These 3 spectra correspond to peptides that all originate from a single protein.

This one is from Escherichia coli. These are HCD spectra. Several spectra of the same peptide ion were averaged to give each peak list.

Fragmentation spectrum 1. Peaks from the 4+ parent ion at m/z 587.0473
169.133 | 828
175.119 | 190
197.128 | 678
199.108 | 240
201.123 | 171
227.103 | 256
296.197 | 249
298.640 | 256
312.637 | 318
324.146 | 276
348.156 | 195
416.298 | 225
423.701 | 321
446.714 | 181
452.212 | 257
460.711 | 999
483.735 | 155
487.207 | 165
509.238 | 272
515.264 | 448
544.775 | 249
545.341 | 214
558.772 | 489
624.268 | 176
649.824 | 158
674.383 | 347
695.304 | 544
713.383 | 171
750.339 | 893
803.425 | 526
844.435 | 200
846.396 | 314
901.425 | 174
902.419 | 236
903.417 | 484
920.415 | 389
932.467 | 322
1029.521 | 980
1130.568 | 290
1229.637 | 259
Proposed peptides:
1) HWYHAPQPVVTPEEEELRK 99%
Annotated peaks: 416.298 y3, 545.341 y4, 674.383 y5, 803.425 y6, 932.467 y7, 1029.521 y8, 515.264 y8++, 1130.568 y9, 1229.637 y10, 713.383 y12++, 324.146 b2, 487.207 b3, 624.268 b4, 312.637 b4++, 695.304 b5, 348.156 b5++, 920.415 b7, 460.711 b7++, 509.238 b8++, 558.772 b9++, 649.824 b11-H2O++, 169.133 PV-CO internal, 197.128 PV internal, 199.108 TP internal, 201.123 VT internal, 227.103 PE internal, 296.197 PVV internal

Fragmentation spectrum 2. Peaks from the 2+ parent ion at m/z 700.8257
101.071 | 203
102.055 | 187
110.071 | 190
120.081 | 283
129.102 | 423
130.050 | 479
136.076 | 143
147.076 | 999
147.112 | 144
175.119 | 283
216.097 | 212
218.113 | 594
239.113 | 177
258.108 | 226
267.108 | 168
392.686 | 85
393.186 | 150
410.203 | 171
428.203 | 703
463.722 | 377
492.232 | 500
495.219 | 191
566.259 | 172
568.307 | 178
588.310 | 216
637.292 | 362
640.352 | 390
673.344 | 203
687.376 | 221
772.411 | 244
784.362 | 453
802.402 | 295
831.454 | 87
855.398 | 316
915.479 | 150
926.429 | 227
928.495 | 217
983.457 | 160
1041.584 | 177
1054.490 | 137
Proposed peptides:
1) HEEVAAFAAGAEAQ 99%
Annotated peaks: 147.076 y1, 218.113 y2, 267.108 b2, 495.219 b4, 566.259 b5, 637.292 b6, 784.362 b7, 392.686 b7++, 855.398 b8, 428.203 b8++, 926.429 b9, 463.722 b9++, 983.457 b10, 492.232 b10++, 1054.490 b11, 130.050 y1-NH3, 239.113 a2, 258.108 GAE internal, 101.071 imm. Q, 102.055 imm. E, 110.071 imm. H, 120.081 imm. F

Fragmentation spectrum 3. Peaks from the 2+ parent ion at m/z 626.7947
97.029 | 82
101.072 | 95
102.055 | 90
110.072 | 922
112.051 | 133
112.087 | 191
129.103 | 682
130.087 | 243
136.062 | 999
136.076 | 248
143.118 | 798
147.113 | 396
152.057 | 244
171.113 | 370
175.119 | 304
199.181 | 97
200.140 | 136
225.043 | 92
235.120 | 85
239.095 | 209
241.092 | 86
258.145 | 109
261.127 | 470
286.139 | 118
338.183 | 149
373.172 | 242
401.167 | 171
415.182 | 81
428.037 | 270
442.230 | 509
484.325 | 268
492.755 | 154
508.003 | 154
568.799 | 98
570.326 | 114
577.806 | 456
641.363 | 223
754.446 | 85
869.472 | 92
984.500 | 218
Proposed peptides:
1) GLDDLAKPS[+79.9663]EK 99%
Annotated peaks: 147.113 y1, 171.113 b2, 286.139 b3, 401.167 b4, 129.103 y1-H2O, 130.087 y1-NH3, 442.230 y4-H3PO4, 570.326 y5-H3PO4, 641.363 y6-H3PO4, 754.446 y7-H3PO4, 869.472 y8-H3PO4, 984.500 y9-H3PO4, 492.755 y9-H3PO4++, 143.118 a2, 258.145 a3, 373.172 a4, 577.806 parent-H3PO4++, 415.182 DDLA internal, 102.055 imm. E

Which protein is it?
Pyruvate dehydrogenase [ubiquinone] (poxB, P07003).

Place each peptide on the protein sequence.
HEEVAAFAAGAEAQ (49-62), HWYHAPQPVVTPEEEELRK (175-193), GLDDLAKPSEK (345-355).

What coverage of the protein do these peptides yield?
Coverage by residue: 44 of 572 (8%).